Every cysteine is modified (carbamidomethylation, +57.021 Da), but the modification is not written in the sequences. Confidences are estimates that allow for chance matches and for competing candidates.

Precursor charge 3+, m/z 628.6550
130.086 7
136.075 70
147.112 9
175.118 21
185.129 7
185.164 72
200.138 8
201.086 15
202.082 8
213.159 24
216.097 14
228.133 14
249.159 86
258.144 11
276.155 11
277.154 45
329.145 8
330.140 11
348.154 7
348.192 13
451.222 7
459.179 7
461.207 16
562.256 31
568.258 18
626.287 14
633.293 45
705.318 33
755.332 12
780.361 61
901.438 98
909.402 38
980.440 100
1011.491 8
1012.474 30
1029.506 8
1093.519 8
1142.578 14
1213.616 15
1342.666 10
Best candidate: VLNSQEALQPVHYEEK
Confidence in the match: firm
PTMs: none; Share of listed intensity explained: 55%; Protein: Amine oxidase [flavin-containing] B (Maob, Q8BW75); Residues: 371-386; Order not fixed by the main ion series: V1-L2, N3-Q5, P10-V11, Y13-E14
Labelled peaks: 130.086 [y1-NH3+] | 136.075 [imm. Y] | 147.112 [y1+] | 185.129 [int. AL] | 185.164 [a2+] | 200.138 [int. LN-CO] | 201.086 [int. EA] | 202.082 [int. NS] | 213.159 [b2+] | 216.097 [int. SQ] | 228.133 [int. LN] | 258.144 [y2-H2O+] | 276.155 [y2+] | 329.145 [int. QEA] | 330.140 [int. NSQ] | 451.222 [y7++] | 459.179 [int. NSQE] | 568.258 [y4+] | 626.287 [int. PVHYE] | 705.318 [y5+] | 755.332 [int. PVHYEE] | 901.438 [y7+] | 1011.491 [y8-H2O+] | 1012.474 [y8-NH3+] | 1029.506 [y8+] | 1142.578 [y9+] | 1213.616 [y10+] | 1342.666 [y11+]
Another precursor seems to contribute: YLAEFATGNDR [z=2] - 175.118 [y1+] | 277.154 [b2+] | 348.192 [b3+] | 461.207 [y4+] | 562.256 [y5+] | 633.293 [y6+] | 780.361 [y7+] | 909.402 [y8+] | 980.440 [y9+] | 1093.519 [y10+]

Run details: The sample under study is from Mus musculus. Sample conditions: genotype: wild type. Peptides were generated by digestion with trypsin. Spectra were acquired by HCD fragmentation; the instrument was Q Exactive Plus.